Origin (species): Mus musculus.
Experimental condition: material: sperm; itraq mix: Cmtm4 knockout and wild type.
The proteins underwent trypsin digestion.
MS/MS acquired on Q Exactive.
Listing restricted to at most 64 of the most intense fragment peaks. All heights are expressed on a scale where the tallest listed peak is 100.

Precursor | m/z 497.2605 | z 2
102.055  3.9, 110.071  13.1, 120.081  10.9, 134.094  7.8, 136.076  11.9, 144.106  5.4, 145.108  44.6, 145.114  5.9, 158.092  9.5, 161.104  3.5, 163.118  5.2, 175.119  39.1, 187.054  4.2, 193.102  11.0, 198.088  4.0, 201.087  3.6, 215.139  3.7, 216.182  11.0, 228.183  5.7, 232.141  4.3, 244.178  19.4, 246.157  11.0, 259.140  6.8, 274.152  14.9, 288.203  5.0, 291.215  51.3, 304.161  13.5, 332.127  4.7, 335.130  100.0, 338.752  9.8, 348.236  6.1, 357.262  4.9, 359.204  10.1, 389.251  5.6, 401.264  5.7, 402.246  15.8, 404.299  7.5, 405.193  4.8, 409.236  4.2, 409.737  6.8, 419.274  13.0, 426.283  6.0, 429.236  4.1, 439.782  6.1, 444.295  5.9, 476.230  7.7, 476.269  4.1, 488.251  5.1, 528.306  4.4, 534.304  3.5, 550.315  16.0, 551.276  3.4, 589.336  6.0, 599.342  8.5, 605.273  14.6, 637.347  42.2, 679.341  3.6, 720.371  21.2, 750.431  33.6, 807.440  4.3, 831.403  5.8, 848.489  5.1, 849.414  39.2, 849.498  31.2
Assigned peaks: y1+ +R 175.119, y3+ +LT 389.251, y5+ +AE 589.336, y6+ +M 720.371, b1+ +[iTRAQ4plex]-E 274.152, b2+ +M 405.193, b3+ +A 476.230, b4+ +E 605.273, y1-NH3+ 158.092, y2-NH3+ 259.140, a1+ 246.157, imm. E 102.055, cleaved tag 145.108
Potential peptides:
1) [iTRAQ4plex]-EMAELTR | 99%
Modified residues: an iTRAQ 4-plex tag on the N-terminus | Formula: C38[13C]3H72N11[15N]O14S | Bonds covered: 5 of 6 | Measured neutral mass: 992.506 Da